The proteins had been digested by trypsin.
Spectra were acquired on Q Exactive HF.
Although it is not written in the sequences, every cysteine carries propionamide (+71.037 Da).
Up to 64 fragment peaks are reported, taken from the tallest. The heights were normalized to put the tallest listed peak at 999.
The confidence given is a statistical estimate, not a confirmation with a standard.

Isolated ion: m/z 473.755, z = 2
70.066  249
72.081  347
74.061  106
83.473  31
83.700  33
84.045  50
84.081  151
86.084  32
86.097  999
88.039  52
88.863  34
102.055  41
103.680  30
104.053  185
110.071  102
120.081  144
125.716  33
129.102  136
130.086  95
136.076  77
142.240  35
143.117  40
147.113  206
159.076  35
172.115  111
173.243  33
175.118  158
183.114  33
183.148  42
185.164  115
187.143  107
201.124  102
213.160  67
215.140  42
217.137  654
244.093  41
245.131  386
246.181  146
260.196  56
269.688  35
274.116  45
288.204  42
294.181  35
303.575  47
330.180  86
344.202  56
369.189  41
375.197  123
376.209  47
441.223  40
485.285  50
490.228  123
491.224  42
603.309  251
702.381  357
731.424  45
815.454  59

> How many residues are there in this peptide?
Length: 8 residues.

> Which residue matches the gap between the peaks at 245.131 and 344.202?
Gap of 99.071 observed, consistent with residue mass 99.068 for valine (V).

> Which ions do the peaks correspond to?
175.118 y1
375.197 y3
490.228 y4
603.309 y5
702.381 y6
815.454 y7
245.131 b2
344.202 b3
217.137 a2
185.164 int(LV-CO)
213.160 int(LV)
72.081 immonium V
84.045 immonium E-H2O
86.097 immonium L/I
88.039 immonium D
102.055 immonium E
104.053 immonium M

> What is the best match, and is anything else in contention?
MLVLDAER
Estimated probability: 99%
Close rivals: none in contention

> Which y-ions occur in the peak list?
y1, y3, y4, y5, y6 and y7.

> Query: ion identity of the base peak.
Ion immonium L/I is the peak at m/z 86.097: the immonium ion of leucine or isoleucine.

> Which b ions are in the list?
b2 and b3.

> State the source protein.
mitogen-activated protein kinase (MAPK12, A5PJL3), residues 291 to 298.